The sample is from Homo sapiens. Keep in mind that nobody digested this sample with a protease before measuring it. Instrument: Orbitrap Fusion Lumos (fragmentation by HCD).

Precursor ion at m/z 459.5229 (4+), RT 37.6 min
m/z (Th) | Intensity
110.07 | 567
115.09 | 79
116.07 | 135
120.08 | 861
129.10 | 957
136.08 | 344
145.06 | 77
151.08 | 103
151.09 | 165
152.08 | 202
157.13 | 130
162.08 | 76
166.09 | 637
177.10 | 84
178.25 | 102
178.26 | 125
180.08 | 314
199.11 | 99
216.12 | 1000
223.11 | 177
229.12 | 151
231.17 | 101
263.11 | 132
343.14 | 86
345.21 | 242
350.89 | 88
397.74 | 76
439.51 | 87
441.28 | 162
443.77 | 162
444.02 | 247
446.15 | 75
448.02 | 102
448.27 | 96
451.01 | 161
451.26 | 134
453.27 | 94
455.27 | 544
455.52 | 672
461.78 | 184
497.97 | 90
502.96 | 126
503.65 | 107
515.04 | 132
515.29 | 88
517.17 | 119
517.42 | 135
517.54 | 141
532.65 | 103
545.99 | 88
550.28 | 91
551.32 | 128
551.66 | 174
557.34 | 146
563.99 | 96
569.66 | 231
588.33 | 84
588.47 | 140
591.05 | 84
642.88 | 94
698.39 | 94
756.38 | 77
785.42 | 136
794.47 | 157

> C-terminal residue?
F (phenylalanine).

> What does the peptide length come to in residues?
15 residues.

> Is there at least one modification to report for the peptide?
No, none to report.

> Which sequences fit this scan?
KKRFSFKKSFKLSGF 0.99

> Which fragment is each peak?
120.08,imm. F
129.10,b(2)++
166.09,y(1)+
223.11,y(2)+
350.89,b(8)+++
397.74,b(6)++
453.27,b(7)-NH3++
455.27,precursor-NH3++++
455.52,precursor-NH3++++ iso1
461.78,b(7)++
551.32,y(5)+
557.34,b(14)+++
569.66,y(14)+++
642.88,b(10)++
698.39,y(6)+
785.42,y(7)+
794.47,b(6)+